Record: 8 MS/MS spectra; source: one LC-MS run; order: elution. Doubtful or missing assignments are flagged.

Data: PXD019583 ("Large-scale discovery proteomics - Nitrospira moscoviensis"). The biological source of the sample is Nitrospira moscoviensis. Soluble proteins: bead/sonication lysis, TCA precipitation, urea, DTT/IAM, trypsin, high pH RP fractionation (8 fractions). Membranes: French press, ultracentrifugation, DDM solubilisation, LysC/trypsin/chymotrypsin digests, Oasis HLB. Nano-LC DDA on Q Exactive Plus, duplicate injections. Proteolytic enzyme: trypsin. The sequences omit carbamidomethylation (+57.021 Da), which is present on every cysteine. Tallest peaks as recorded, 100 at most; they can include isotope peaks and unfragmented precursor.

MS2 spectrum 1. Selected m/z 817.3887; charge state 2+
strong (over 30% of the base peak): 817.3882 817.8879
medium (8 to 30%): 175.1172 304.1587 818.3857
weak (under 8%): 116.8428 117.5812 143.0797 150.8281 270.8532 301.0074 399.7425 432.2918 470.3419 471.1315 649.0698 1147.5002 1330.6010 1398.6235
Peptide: AAAGTVSEATRGEEER
Estimated confidence: 60%
Competing matches: anything else (40%)
Annotated peaks: 143.0797 = b2; 175.1172 = y1; 304.1587 = y2; 817.3882 = prec^2; 817.8879 = prec^2 13C; 818.3857 = prec^2 13C2; 1330.6010 = b14

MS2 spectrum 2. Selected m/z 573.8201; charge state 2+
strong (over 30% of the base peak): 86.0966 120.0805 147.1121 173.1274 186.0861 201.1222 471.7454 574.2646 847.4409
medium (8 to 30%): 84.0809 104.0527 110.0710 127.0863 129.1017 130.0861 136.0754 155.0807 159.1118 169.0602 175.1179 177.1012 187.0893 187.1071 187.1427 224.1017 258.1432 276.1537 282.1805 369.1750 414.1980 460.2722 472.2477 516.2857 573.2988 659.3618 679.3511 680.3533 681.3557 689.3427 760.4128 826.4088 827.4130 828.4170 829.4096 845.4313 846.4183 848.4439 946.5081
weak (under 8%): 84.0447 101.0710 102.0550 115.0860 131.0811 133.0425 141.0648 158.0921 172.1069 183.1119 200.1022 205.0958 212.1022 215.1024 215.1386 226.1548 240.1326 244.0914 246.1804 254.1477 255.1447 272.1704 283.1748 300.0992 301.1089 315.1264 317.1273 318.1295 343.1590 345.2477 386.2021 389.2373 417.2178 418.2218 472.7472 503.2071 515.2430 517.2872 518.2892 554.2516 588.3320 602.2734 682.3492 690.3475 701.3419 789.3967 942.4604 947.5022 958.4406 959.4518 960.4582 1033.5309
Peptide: LSVSTAQDVVK
Estimated confidence: 99%
Mass error: -3.1 ppm; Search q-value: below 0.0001
Annotated peaks: 84.0447 = Imm-Q-17; 84.0809 = Imm-K-17; 86.0966 = Imm-L/I; 101.0710 = Imm-Q; 129.1017 = y1-18; 130.0861 = y1-17; 147.1121 = y1; 173.1274 = a2; 183.1119 = b2-18; 201.1222 = b2; 246.1804 = y2; 282.1805 = b3-18; 315.1264 = int(AQD); 343.1590 = int(QDV); 345.2477 = y3; 414.1980 = int(AQDV); 460.2722 = y4; 588.3320 = y5; 659.3618 = y6; 760.4128 = y7; 847.4409 = y8; 848.4439 = y8 13C; 946.5081 = y9; 1033.5309 = y10

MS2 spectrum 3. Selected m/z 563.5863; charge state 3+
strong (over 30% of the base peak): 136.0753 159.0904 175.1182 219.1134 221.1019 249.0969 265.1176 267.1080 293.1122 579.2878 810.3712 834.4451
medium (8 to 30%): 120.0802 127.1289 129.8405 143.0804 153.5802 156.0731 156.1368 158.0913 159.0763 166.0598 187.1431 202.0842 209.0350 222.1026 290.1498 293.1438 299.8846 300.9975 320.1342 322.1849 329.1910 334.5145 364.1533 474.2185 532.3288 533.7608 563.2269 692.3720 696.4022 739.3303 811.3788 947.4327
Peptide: EHAFAWHANSSEFR
Estimated confidence: 90%
Mass error: -7.1 ppm; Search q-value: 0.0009
Annotated peaks: 120.0802 = Imm-F; 158.0913 = y1-17; 159.0904 = Imm-W; 175.1182 = y1; 249.0969 = b2-18; 267.1080 = b2; 290.1498 = int(AFA); 320.1342 = b3-18; 322.1849 = y2; 474.2185 = y8^2; 739.3303 = y6; 810.3712 = y7; 811.3788 = y7 13C; 947.4327 = y8

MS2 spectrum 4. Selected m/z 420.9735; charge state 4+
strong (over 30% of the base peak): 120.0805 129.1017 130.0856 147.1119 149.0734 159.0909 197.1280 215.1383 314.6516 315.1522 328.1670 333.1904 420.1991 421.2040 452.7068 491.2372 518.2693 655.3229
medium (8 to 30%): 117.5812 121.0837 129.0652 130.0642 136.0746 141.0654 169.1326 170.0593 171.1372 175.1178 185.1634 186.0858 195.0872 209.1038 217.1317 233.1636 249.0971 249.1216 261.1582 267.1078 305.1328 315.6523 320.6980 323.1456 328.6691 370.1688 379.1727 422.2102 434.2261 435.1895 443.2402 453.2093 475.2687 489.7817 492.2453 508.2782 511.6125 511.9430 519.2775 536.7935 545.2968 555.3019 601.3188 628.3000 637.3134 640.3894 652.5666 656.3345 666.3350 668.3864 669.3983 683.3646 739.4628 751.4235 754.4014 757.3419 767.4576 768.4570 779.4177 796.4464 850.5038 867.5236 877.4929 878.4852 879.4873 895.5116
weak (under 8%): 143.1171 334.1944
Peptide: MQGPRPFLVHGQWK
Estimated confidence: 90%
Mass error: -4.1 ppm; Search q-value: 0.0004
Annotated peaks: 120.0805 = Imm-F; 121.0837 = Imm-F 13C; 129.1017 = y1-18; 130.0856 = y1-17; 147.1119 = y1; 159.0909 = Imm-W; 323.1456 = int(HGQ); 328.1670 = y5^2; 328.6691 = y5^2 13C; 333.1904 = y2; 334.1944 = y2 13C; 422.2102 = int(VHGQ); 443.2402 = y3-18; 518.2693 = y4; 519.2775 = y4 13C; 655.3229 = y5; 666.3350 = b12-17^2; 754.4014 = y6

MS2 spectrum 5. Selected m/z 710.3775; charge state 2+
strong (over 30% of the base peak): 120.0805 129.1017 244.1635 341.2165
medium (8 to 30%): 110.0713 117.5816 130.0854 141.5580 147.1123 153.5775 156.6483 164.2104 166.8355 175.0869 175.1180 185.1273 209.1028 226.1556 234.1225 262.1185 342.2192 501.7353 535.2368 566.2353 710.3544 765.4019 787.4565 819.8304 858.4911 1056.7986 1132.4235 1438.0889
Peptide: KMEEYLAITPPK
Estimated confidence: 90%
Mass error: -5.3 ppm; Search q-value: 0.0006
Annotated peaks: 129.1017 = y1-18; 130.0854 = y1-17; 147.1123 = y1; 226.1556 = y2-18; 244.1635 = y2; 341.2165 = y3; 342.2192 = y3 13C; 535.2368 = int(EEYL)

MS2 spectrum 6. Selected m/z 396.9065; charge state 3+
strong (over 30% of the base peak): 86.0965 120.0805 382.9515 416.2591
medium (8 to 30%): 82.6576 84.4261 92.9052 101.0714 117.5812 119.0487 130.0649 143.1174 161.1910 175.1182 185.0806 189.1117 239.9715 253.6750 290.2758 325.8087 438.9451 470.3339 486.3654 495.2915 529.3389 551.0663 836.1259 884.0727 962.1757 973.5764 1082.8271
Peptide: IGGIATFLGIAR
Estimated confidence: 90%
Mass error: -4.2 ppm; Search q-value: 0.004
Annotated peaks: 86.0965 = Imm-L/I; 120.0805 = Imm-F; 143.1174 = a2; 175.1182 = y1; 416.2591 = y4; 495.2915 = b6-18; 529.3389 = y5

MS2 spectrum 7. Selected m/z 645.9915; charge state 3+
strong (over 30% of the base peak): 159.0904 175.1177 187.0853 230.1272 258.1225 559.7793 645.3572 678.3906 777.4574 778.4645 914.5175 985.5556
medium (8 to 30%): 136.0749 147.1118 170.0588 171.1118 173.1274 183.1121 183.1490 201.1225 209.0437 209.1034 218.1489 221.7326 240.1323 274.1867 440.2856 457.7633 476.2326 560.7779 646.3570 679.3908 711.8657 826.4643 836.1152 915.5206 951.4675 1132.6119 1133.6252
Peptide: AWGSLSSDFAHVGGLLYR
Estimated confidence: 90%
Mass error: -5.8 ppm; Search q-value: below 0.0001
Annotated peaks: 136.0749 = Imm-Y; 159.0904 = Imm-W; 171.1118 = int(GL); 173.1274 = int(SL-28); 175.1177 = y1; 183.1121 = int(SL-18); 201.1225 = int(SL); 209.1034 = int(AH); 230.1272 = a2; 258.1225 = b2; 457.7633 = y8^2; 678.3906 = y6; 679.3908 = y6 13C; 777.4574 = y7; 778.4645 = y7 13C; 914.5175 = y8; 915.5206 = y8 13C; 985.5556 = y9; 1132.6119 = y10; 1133.6252 = y10 13C

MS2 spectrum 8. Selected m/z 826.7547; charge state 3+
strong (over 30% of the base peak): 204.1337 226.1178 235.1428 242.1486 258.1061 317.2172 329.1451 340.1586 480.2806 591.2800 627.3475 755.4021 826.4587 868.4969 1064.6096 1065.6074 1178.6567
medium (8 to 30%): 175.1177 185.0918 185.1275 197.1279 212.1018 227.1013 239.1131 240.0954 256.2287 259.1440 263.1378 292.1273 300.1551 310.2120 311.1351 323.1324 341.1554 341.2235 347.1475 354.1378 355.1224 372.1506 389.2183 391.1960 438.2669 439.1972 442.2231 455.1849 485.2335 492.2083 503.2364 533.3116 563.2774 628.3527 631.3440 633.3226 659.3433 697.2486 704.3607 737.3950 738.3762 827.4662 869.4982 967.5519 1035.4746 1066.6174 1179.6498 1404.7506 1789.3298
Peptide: VYQEALQQDPQNPVLQFYLGK
Estimated confidence: 99%
Mass error: -6.8 ppm; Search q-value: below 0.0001
Annotated peaks: 204.1337 = y2; 235.1428 = a2; 263.1378 = b2; 310.2120 = int(PVL); 311.1351 = int(QEA-18); 317.2172 = y3; 329.1451 = int(QEA); 340.1586 = int(PQN); 372.1506 = int(QQD); 389.2183 = int(LQF); 391.1960 = b3; 438.2669 = int(PVLQ); 439.1972 = int(QFY); 455.1849 = int(DPQN); 480.2806 = y4; 485.2335 = int(LQQD); 492.2083 = int(YQEA); 563.2774 = a5; 591.2800 = b5; 627.3475 = y5; 628.3527 = y5 13C; 704.3607 = b6; 738.3762 = y6-17; 755.4021 = y6; 868.4969 = y7; 869.4982 = y7 13C; 967.5519 = y8; 1064.6096 = y9; 1065.6074 = y9 13C; 1066.6174 = y9 13C2; 1178.6567 = y10; 1179.6498 = y10 13C